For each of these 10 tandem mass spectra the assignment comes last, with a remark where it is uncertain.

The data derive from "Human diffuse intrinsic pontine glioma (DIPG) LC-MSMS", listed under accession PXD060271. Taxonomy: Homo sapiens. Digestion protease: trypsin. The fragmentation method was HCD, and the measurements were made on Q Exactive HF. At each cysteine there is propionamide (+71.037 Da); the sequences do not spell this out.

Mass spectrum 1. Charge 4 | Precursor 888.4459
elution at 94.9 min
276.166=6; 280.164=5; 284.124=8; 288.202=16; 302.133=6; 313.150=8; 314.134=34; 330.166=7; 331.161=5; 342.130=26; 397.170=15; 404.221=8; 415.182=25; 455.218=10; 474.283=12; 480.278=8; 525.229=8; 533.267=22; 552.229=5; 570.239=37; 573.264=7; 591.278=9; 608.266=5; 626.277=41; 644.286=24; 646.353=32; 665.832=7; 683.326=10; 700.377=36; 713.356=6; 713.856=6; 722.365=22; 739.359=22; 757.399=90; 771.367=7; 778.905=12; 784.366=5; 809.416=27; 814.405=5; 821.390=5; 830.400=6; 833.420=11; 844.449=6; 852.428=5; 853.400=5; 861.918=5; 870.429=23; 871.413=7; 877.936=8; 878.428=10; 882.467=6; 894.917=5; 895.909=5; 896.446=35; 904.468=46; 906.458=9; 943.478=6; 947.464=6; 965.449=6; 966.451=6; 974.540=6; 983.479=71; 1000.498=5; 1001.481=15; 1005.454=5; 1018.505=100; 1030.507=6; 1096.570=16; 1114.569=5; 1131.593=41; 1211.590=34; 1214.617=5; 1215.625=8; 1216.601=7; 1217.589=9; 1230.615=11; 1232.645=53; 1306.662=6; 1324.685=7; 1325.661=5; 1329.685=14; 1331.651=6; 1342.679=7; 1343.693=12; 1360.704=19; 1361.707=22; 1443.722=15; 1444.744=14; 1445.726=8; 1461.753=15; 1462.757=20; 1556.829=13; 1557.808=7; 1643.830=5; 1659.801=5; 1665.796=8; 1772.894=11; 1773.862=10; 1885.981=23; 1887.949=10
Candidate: ILNDVQDRFEVNISELPDEIDISSYIEQTR
Chance of being right: 99%
Identified fragments: y2 = 276.166; int(ISE) = 330.166; int(PDE) = 342.130; y3 = 404.221; y4 = 533.267; int(PDEID) = 570.239; y5 = 646.353; int(PDEIDI) = 683.326; b12-H2O 2+ = 713.356; b12-NH3 2+ = 713.856; b12 2+ = 722.365; b13 2+ = 778.905; y6 = 809.416; b15-H2O 2+ = 877.936; y7-H2O = 878.428; y7 = 896.446; b16 2+ = 943.478; y8-NH3 = 966.451; y8 = 983.479; y9 = 1096.570; y10 = 1211.590; y21-H2O 2+ = 1216.601; b10 = 1230.615; y11-H2O = 1306.662; y11 = 1324.685; b11 = 1329.685; b12 = 1443.722; b13 = 1556.829; b14 = 1643.830; y14 = 1665.796; b15 = 1772.894; b16 = 1885.981

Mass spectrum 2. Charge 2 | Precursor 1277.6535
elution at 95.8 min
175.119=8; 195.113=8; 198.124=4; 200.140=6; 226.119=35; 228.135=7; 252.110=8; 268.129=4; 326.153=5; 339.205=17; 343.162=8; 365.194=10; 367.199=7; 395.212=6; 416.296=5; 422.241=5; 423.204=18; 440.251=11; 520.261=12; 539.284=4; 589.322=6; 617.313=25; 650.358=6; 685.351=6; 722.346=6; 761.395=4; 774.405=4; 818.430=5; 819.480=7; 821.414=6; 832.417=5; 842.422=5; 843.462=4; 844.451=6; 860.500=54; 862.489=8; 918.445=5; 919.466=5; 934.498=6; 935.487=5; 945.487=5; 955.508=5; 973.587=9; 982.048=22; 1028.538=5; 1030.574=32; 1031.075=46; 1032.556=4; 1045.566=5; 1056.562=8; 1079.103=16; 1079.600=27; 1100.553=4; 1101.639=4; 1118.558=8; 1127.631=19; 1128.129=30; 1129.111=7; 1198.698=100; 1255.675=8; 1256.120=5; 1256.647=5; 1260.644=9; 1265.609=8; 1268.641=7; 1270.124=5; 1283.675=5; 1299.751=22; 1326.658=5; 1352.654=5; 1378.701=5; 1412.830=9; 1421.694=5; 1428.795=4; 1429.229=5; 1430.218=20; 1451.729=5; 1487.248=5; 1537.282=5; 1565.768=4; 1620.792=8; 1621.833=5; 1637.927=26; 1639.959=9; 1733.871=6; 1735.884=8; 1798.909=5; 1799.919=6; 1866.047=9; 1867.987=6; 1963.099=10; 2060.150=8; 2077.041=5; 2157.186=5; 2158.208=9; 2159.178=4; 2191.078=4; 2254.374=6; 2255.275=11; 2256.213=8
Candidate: NHLIEDVLNQLSQFENEDLRK
Chance of being right: 90%
Identified fragments: b2 = 252.110; b3 = 365.194; y3 = 416.296; b6 = 722.346; y6 = 774.405; b7 = 821.414; b8 = 934.498; y10 = 1265.609; precursor-H2O 2+ = 1268.641; y11 = 1378.701; y13 = 1620.792; y14 = 1733.871; y17 = 2077.041

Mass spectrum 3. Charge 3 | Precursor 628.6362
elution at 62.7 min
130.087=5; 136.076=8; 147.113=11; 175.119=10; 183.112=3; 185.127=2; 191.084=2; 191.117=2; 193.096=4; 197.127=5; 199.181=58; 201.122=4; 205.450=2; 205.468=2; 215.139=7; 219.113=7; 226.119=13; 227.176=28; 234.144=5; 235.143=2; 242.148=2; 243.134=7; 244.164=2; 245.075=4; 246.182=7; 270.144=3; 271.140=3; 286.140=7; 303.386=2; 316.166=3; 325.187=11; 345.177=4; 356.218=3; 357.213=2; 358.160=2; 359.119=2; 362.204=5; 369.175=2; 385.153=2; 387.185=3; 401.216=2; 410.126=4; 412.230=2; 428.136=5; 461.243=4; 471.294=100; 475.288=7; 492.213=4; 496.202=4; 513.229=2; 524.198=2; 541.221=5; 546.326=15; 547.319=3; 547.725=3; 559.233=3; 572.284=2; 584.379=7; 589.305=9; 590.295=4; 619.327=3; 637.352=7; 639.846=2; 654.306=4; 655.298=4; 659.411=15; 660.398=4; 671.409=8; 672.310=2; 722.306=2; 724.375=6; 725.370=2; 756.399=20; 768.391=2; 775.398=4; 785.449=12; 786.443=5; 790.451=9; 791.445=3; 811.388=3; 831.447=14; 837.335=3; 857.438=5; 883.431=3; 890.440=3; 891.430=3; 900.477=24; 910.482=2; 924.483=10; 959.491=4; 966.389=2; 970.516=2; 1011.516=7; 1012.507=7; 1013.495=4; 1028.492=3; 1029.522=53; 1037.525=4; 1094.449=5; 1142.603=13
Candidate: MSM(ox)KEVDEQMLAIQSK
Chance of being right: 80%
Other candidates: M(ox)SMKEVDEQMLAIQSK (prob. 15%)
These differ only in where the modification sits.
Identified fragments, taking the likeliest candidate: y1-NH3 = 130.087; y1 = 147.113; a2 = 191.084; y2 = 234.144; y3-NH3 = 345.177; y3 = 362.204; y4 = 475.288; y5 = 546.326; b9 2+ = 547.725; y6 = 659.411; y7 = 790.451; b7 = 837.335; b8 = 966.389; b9 = 1094.449

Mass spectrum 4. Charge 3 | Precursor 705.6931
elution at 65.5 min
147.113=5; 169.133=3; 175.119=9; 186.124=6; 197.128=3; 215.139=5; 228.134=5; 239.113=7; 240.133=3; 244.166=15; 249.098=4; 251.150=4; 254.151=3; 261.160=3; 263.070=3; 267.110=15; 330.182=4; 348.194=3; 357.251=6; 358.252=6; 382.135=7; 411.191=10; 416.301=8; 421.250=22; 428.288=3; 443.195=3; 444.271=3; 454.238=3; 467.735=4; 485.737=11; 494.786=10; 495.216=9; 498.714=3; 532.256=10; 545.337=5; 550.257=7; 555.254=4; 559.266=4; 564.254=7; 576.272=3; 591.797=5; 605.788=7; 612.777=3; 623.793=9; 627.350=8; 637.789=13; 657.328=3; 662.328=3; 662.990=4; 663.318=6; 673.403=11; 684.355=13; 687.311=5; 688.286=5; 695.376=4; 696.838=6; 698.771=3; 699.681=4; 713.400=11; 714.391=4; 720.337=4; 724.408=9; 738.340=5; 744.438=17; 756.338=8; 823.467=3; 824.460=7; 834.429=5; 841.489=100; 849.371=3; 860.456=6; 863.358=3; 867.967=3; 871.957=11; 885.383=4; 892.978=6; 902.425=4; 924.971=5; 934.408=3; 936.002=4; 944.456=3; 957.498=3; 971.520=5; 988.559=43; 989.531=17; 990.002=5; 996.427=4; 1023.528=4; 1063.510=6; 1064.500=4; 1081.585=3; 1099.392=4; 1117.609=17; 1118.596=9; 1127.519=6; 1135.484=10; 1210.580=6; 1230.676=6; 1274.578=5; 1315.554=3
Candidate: HEDLKDM(ox)LEFPAQELRK
Chance of being right: 99%
Identified fragments: y1 = 147.113; a2 = 239.113; b2-H2O = 249.098; int(DM(ox)) = 263.070; b2 = 267.110; b3 = 382.135; y3 = 416.301; y7 2+ = 421.250; b7 2+ = 443.195; y8 2+ = 494.786; b4 = 495.216; y4 = 545.337; b9-H2O 2+ = 555.254; b9 2+ = 564.254; b10 2+ = 637.789; y5 = 673.403; precursor-CH4SO 3+ = 684.355; precursor-H2O 3+ = 699.681; b6-H2O = 720.337; b6 = 738.340; y6 = 744.438; y7-H2O = 823.467; y7-NH3 = 824.460; y7 = 841.489; b7 = 885.383; y15-CH4SO 2+ = 892.978; y15 2+ = 924.971; y8-NH3 = 971.520; y8 = 988.559; b9-CH4SO = 1063.510; y9 = 1117.609; b9 = 1127.519; b10-CH4SO = 1210.580; y10 = 1230.676; b10 = 1274.578

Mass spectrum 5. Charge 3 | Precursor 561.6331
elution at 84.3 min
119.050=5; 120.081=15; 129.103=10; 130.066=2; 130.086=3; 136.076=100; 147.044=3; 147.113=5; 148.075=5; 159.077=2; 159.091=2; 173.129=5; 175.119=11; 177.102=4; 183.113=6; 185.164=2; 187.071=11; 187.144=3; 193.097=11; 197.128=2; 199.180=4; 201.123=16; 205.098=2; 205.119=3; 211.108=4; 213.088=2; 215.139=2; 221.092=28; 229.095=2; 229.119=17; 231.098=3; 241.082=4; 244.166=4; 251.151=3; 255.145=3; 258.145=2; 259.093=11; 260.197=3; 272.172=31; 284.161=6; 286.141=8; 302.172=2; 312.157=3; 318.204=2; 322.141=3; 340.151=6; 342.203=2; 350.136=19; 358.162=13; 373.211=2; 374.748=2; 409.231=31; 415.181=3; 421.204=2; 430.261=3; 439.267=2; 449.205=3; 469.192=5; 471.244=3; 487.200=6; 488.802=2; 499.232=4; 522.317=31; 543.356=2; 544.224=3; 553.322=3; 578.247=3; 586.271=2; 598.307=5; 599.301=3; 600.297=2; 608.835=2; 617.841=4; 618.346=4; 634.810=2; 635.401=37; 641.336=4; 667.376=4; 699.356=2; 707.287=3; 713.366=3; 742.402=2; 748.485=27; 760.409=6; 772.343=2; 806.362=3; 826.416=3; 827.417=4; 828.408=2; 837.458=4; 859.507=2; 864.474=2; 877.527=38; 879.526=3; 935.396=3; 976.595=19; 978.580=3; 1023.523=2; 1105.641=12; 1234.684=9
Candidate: YGEVEEVEILLHPR
Chance of being right: 99%
Identified fragments: imm. Y = 136.076; int(GE-CO) = 159.077; y1 = 175.119; int(GE) = 187.071; a2 = 193.097; int(EV-CO) = 201.123; y3 2+ = 205.119; int(EV-H2O) = 211.108; b2 = 221.092; int(EV) = 229.119; int(EE-CO) = 231.098; int(EE-H2O) = 241.082; int(LH) = 251.151; y2-NH3 = 255.145; int(EE) = 259.093; y2 = 272.172; int(GEV) = 286.141; y5 2+ = 318.204; a3 = 322.141; int(EVE-H2O) = 340.151; int(VEI) = 342.203; b3 = 350.136; int(EVE) = 358.162; y6 2+ = 374.748; y3 = 409.231; int(GEVE) = 415.181; y7-H2O 2+ = 430.261; y7 2+ = 439.267; b4 = 449.205; int(EVEI) = 471.244; y8 2+ = 488.802; y4 = 522.317; y9 2+ = 553.322; b5 = 578.247; y10-H2O 2+ = 608.835; y10 2+ = 617.841; y10 2+ M+1 = 618.346; y5 = 635.401; y11 2+ = 667.376; b6 = 707.287; y6 = 748.485; y13 2+ = 760.409; b7 = 806.362; y7-H2O = 859.507; y7 = 877.527; b8 = 935.396; y8 = 976.595; y9 = 1105.641; y10 = 1234.684

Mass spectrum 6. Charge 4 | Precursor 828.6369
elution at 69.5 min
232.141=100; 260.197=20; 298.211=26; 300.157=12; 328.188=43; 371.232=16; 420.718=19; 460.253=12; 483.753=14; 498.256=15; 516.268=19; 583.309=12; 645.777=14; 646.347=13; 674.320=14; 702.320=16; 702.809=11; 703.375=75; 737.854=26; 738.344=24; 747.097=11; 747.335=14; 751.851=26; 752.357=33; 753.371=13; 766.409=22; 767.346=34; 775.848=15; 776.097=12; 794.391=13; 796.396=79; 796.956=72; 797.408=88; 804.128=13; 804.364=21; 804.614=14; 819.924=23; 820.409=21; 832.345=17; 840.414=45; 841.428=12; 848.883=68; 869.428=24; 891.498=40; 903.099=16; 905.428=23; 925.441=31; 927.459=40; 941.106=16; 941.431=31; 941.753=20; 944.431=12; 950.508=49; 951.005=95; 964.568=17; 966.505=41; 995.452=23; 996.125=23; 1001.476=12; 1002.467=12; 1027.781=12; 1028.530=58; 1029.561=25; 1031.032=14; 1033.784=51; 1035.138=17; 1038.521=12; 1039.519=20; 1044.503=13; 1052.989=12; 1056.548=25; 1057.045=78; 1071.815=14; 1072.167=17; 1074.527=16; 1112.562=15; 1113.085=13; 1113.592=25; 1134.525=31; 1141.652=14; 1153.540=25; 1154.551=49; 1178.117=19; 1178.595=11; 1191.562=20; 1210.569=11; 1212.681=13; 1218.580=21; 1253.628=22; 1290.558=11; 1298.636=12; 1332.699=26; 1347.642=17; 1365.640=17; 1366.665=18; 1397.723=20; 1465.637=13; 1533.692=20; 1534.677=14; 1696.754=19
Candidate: VLDYDTSHIYTGHIYGEEGSFSHGSVIDGR
Chance of being right: 99%
Identified fragments: y2 = 232.141; b3 = 328.188; y8 2+ = 420.718; y4 = 460.253; y6 = 646.347; y13 2+ = 674.320; y20 3+ = 702.320; y7 = 703.375; b13 2+ = 751.851; b13 2+ M+1 = 752.357; y15 2+ = 767.346; y22 3+ = 794.391; y16 2+ = 848.883; y17 2+ = 905.428; y9 = 927.459; y26 3+ = 941.106; y27 3+ = 995.452; y19 2+ = 1002.467; y28 3+ = 1033.784; b9 = 1044.503; y20 2+ = 1052.989; y10 = 1074.527; y21 2+ = 1134.525; y12 = 1218.580; y13 = 1347.642; b12 = 1365.640; y15 = 1533.692; y16 = 1696.754

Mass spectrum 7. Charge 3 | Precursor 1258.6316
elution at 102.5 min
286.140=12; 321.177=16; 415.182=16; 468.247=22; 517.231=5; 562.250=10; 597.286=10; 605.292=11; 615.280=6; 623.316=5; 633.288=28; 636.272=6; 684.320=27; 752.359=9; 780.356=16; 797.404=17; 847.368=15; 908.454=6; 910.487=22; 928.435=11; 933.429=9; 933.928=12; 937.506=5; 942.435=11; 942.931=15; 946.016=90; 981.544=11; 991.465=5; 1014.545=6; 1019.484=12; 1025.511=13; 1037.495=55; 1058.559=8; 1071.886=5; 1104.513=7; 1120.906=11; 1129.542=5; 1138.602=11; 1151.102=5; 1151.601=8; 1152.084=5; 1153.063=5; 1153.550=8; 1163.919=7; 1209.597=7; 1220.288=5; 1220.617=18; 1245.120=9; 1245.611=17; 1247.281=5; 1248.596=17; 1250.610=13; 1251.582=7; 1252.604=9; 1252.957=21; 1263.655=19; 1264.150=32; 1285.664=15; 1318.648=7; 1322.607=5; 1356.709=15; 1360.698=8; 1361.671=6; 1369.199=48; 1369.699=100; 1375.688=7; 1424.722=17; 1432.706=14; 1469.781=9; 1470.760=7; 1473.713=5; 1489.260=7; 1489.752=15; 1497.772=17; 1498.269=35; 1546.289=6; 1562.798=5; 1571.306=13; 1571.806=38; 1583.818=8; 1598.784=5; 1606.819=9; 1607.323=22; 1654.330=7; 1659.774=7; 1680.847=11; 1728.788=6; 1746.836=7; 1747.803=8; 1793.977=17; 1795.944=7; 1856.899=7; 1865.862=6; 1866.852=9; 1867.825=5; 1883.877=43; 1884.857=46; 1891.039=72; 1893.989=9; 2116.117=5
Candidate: DGIEFAFKEPNPQGESHPPLNLAFLDILSEFSSK
Chance of being right: 99%
Identified fragments: b3 = 286.140; y3 = 321.177; b4 = 415.182; y4 = 468.247; b5 = 562.250; y5 = 597.286; a6 = 605.292; b6-H2O = 615.280; b6 = 633.288; int(PQGESH) = 636.272; y6 = 684.320; a7 = 752.359; b7 = 780.356; y7 = 797.404; b8 = 908.454; y8 = 910.487; b17-H2O 2+ = 933.429; b17-NH3 2+ = 933.928; y17-NH3 2+ = 937.506; b17 2+ = 942.435; b17 2+ M+1 = 942.931; y17 2+ = 946.016; y18 2+ = 1014.545; b9-H2O = 1019.484; y9 = 1025.511; b9 = 1037.495; y10 = 1138.602; y21 2+ = 1151.102; y21 2+ M+1 = 1151.601; b21 2+ = 1153.063; b22 2+ = 1209.597; y33 3+ = 1220.288; y33 3+ M+1 = 1220.617; b23 2+ = 1245.120; b11 = 1248.596; precursor-NH3 3+ = 1252.957; y23 2+ = 1263.655; y23 2+ M+1 = 1264.150; y11 = 1285.664; b24 2+ = 1318.648; y12 = 1356.709; y25-NH3 2+ = 1360.698; y25 2+ = 1369.199; y25 2+ M+1 = 1369.699; y26-H2O 2+ = 1424.722; b26 2+ = 1432.706; y13 = 1469.781; b13 = 1473.713; b27 2+ = 1489.260; b27 2+ M+1 = 1489.752; y27 2+ = 1497.772; y27 2+ M+1 = 1498.269; y28-NH3 2+ = 1562.798; y28 2+ = 1571.306; y28 2+ M+1 = 1571.806; y14 = 1583.818; y29 2+ = 1606.819; y29 2+ M+1 = 1607.323; b15 = 1659.774; b16-H2O = 1728.788; y16 = 1793.977; b17-H2O = 1865.862; b17-NH3 = 1866.852; b17 = 1883.877; y17 = 1891.039

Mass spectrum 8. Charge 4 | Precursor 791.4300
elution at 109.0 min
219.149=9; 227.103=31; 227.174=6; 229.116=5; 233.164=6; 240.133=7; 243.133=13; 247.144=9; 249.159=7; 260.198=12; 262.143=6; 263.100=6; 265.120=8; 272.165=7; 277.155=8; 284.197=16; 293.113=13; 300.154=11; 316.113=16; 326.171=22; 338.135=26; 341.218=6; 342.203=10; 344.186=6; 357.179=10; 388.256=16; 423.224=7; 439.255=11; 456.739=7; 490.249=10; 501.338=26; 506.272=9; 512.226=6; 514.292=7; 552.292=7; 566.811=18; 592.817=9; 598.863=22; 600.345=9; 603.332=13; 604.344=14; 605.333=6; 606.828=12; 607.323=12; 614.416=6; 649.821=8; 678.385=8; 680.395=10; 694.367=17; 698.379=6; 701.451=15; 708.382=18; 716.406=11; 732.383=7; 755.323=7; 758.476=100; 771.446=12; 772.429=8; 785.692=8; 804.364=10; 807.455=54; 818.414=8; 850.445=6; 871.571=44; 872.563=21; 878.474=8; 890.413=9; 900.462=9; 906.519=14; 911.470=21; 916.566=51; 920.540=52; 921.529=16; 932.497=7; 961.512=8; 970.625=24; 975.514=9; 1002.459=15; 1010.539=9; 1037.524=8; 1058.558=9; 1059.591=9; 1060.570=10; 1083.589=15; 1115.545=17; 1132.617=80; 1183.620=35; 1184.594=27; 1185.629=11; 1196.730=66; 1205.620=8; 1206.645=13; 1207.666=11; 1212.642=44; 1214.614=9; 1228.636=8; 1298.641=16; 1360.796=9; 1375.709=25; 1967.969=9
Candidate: LMGHLGVVLYEYLGEEYPEVLGSILGALK
Chance of being right: 99%
Identified fragments: y2 = 260.198; int(ILG) = 284.197; int(LGE) = 300.154; int(GEE) = 316.113; int(PEV) = 326.171; int(EVL) = 342.203; y4 = 388.256; int(PEVL) = 439.255; y5 = 501.338; b5 = 552.292; y12 2+ = 598.863; b11 2+ = 606.828; y6 = 614.416; y13 2+ = 680.395; y7 = 701.451; b7 = 708.382; y8 = 758.476; b8 = 807.455; y9 = 871.571; b9 = 920.540; y10 = 970.625; b10 = 1083.589; y12 = 1196.730; b11 = 1212.642; b12 = 1375.709

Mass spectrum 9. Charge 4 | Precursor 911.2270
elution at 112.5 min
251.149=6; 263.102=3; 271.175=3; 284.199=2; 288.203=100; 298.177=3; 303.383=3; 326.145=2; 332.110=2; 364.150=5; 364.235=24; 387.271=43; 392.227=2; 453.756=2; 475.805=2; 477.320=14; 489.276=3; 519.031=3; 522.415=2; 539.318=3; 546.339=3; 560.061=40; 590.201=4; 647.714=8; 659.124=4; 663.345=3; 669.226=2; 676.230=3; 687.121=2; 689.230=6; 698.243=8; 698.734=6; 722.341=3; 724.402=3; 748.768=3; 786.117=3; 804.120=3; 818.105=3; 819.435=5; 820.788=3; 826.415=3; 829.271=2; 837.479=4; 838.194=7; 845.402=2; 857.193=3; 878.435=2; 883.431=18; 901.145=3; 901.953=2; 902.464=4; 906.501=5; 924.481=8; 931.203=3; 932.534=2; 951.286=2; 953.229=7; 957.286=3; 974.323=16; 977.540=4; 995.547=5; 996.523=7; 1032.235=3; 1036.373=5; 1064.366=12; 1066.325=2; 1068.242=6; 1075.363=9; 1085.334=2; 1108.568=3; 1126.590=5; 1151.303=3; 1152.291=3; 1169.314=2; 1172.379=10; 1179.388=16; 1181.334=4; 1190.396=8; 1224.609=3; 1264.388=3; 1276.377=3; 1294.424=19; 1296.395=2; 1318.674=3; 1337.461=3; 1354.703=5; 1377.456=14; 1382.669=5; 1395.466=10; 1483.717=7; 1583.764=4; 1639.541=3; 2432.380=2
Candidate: SPLLQGGALSAMLDFFQALVVTGTNNLGYM(ox)DLLR
Chance of being right: 90%
Identified fragments: y2-NH3 = 271.175; int(ALV) = 284.199; y2 = 288.203; b3 = 298.177; b5 = 539.318; y5 = 663.345; b8 = 724.402; y7-CH4SO = 819.435; y6 = 826.415; b9 = 837.479; y7 = 883.431; b10-H2O = 906.501; y17-H2O 2+ = 924.481; b11-H2O = 977.540; b11 = 995.547; y8 = 996.523; b12-H2O = 1108.568; b12 = 1126.590; y10 = 1224.609; y12-CH4SO = 1318.674; b14 = 1354.703; y12 = 1382.669; y13 = 1483.717

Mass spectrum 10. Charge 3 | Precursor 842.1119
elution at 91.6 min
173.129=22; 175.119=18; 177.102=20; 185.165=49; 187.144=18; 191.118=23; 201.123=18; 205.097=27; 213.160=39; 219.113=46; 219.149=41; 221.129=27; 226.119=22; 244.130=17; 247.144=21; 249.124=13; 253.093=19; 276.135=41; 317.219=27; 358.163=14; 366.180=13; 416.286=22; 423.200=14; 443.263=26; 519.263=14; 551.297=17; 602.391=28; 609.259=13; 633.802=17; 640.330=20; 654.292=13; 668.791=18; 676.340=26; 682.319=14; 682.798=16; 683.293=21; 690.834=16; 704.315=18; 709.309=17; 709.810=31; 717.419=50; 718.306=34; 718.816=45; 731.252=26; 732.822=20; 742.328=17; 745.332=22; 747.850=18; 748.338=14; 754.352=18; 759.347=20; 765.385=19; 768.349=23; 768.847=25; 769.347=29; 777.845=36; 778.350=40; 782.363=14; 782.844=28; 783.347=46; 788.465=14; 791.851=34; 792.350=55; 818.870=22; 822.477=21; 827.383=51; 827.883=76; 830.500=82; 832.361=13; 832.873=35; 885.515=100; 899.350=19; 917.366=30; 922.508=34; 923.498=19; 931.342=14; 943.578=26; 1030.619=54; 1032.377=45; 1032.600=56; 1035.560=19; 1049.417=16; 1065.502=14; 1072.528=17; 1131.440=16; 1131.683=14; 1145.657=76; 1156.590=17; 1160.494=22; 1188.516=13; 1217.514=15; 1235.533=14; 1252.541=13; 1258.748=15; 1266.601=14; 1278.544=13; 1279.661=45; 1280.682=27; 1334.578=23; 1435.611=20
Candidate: LVLEHSKDDDNLDSLLDSVVGLK
Chance of being right: 99%
Identified fragments: a2 = 185.165; b2 = 213.160; y3 = 317.219; y4 = 416.286; b9 2+ = 519.263; y6 = 602.391; b11 2+ = 633.802; y7 = 717.419; b13 2+ = 747.850; b14-H2O 2+ = 782.363; y8 = 830.500; b8 = 922.508; y9 = 943.578; y10 = 1030.619; y11 = 1145.657; y21 2+ = 1156.590; y12 = 1258.748; b11 = 1266.601